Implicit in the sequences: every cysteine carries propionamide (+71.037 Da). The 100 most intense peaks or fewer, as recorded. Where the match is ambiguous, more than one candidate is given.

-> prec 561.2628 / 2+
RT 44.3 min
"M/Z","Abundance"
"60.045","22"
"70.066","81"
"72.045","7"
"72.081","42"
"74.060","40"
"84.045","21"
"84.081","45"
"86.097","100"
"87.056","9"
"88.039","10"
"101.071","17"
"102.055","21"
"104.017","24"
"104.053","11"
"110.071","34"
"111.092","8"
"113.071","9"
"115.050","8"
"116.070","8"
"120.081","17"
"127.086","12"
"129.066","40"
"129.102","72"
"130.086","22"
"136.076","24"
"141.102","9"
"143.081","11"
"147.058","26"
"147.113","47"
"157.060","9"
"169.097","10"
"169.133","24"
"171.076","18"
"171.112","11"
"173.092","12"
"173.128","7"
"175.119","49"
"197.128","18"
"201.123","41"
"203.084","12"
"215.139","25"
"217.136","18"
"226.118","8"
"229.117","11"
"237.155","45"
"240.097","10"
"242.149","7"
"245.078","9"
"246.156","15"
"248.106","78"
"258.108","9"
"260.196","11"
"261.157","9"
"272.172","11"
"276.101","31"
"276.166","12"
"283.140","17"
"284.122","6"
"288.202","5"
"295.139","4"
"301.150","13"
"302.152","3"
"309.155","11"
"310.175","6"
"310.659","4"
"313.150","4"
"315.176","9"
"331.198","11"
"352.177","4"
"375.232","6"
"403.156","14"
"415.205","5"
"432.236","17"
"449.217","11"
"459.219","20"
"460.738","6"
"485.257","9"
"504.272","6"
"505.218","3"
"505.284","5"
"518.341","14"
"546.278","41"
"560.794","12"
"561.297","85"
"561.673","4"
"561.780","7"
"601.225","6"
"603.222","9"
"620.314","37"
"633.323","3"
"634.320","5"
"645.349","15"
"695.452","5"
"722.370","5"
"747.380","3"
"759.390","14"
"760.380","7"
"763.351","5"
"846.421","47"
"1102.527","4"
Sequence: TCSNVNWAR
P(correct): 0.99
Monoisotopic mass: 1120.5084 Da
Error: +2.4 ppm
Explained intensity: 25%
Bond coverage: 7 of 8
Source protein: Zinc finger Ran-binding domain-containing protein 2 (ZRANB2, O95218)
Protein's organism: Homo sapiens
Labelled peaks: 175.119 y1, 246.156 y2, 432.236 y3, 546.278 y4, 645.349 y5, 759.390 y6, 846.421 y7, 276.101 b2, 415.205 y3-17, 74.060 a1, 248.106 a2, 283.140 int SNV-18, 301.150 int SNV, 60.045 S immonium, 72.081 V immonium, 87.056 N immonium, 302.152 int SNV iso1

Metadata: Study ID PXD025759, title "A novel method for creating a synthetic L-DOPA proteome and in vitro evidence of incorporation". Organism: Homo sapiens. Recorded for this sample: strain: SH-SY5Y; material: cell lysate tryptic digest (pooled, untreated cells); treatment: none (unconverted control digest); dose: none. Enzymatic digestion was performed using trypsin. Which instrument? Q Exactive.